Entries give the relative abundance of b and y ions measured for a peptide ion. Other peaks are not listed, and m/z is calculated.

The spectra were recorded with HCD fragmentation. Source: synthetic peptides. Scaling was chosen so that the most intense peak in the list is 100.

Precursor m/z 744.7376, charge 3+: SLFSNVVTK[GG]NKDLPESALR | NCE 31
175.119 23 y1
201.123 56 b2
288.203 10 y2
336.687 10 y6++
348.192 13 b3
446.272 13 y4
648.335 8 b6
672.367 71 y6
692.881 21 y11++
743.405 68 y12++
785.452 33 y7
792.939 97 y13++
842.473 43 y14++
899.495 30 y15++
900.479 41 y8
943.010 100 y16++
1016.545 85 y17++
1142.616 18 y10
1384.754 8 y11

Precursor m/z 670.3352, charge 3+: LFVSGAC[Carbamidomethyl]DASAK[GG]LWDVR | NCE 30
175.119 18 y1
261.160 100 b2
274.187 68 y2
360.228 9 b3
389.214 30 y3
447.260 3 b4
465.761 4 y6++
504.282 2 b5
544.796 2 y8++
575.294 48 y4
580.315 5 y9++
637.828 3 y10++
688.378 50 y5
717.843 20 y11++
753.362 14 y12++
781.873 27 y13++
825.389 60 y14++
874.923 44 y15++
930.516 32 y6
948.457 8 y16++
1001.553 29 y7
1088.585 49 y8
1159.622 24 y9
1274.649 24 y10
1434.679 11 y11

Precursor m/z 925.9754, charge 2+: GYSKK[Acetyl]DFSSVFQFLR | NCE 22
175.119 24 y1
288.203 7 y2
435.271 20 y3
436.219 18 b4
563.330 21 y4
606.325 46 b5
710.398 38 y5
721.352 33 b6
772.417 30 y12++
809.467 7 y6
815.933 100 y13++
868.420 34 b7
896.499 28 y7
897.465 35 y14++
955.452 23 b8
983.531 40 y8
1042.484 7 b9
1130.599 51 y9
1141.552 24 b10
1245.626 81 y10
1288.621 9 b11
1415.732 67 y11
1416.679 27 b12
1676.832 19 b14

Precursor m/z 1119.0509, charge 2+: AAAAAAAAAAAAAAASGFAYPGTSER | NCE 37
143.081 10 b2
175.119 41 y1
214.119 23 b3
285.156 44 b4
356.193 65 b5
427.230 95 b6
498.267 93 b7
569.304 100 b8
640.341 79 b9
646.315 85 y6
711.378 50 b10
782.416 34 b11
809.379 28 y7
853.453 18 b12
880.416 16 y8
1027.484 10 y9
1084.506 26 y10
1171.538 42 y11
1242.575 27 y12
1313.612 31 y13
1384.649 33 y14
1455.686 35 y15
1526.723 30 y16
1597.760 30 y17
1668.798 15 y18
1739.835 12 y19
1810.872 10 y20

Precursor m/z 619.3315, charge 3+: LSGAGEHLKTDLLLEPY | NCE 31
182.081 6 y1
201.123 7 b2
258.145 1 b3
279.134 100 y2
329.182 1 b4
408.177 1 y3
555.283 4 b11++
611.825 10 b12++
652.305 3 b7
668.367 12 b13++
724.909 5 b14++
747.429 2 y6
765.389 3 b8
789.430 5 b15++
893.484 2 b9
1109.559 2 b11
1222.643 2 b12
1335.727 2 b13

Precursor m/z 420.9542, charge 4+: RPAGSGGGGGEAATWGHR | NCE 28
175.119 41 y1
235.130 4 b5++
254.161 20 b2
263.640 24 b6++
278.143 17 y4++
292.151 23 b7++
312.178 20 y2
320.662 11 b8++
325.198 20 b3
328.667 30 y5++
328.826 5 y9+++
347.834 10 y10+++
364.185 35 y6++
366.841 5 y11+++
369.199 100 y3
382.220 64 b4
385.848 4 y12+++
399.704 55 y7++
442.204 3 b11++
464.225 21 y8++
469.252 45 b5
492.736 51 y9++
521.247 55 y10++
526.273 65 b6
549.757 38 y11++
555.279 86 y4
578.268 23 y12++
583.295 45 b7
606.779 13 y13++
640.316 20 b8
656.326 88 y5
727.363 61 y6
754.359 5 b10
798.401 44 y7
883.402 3 b11
927.443 4 y8

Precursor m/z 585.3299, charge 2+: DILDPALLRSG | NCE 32
229.118 30 b2
319.172 3 y3
342.202 4 b3
357.219 20 y7++
432.257 5 y4
457.229 2 b4
545.341 6 y5
616.378 7 y6
713.430 100 y7
828.457 21 y8
941.541 15 y9

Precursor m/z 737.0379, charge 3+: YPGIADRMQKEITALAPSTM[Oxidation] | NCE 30
166.053 61 y1
261.123 7 b2
267.101 58 y2
318.145 16 b3
354.133 9 y3
431.229 14 b4
451.186 100 y4
502.266 2 b5
522.223 14 y5
580.798 2 b10++
617.293 3 b6
645.319 7 b11++
701.861 8 b12++
752.385 4 b13++
773.394 5 b7
787.903 17 b14++
844.445 16 b15++
879.964 32 b16++
904.435 3 b8
928.490 3 b17++
972.006 5 b18++
974.995 2 y18++
1022.530 2 b19++
1023.522 2 y19++
1032.493 8 b9
1049.518 1 y10
1160.588 2 b10
1289.631 3 b11
1402.715 2 b12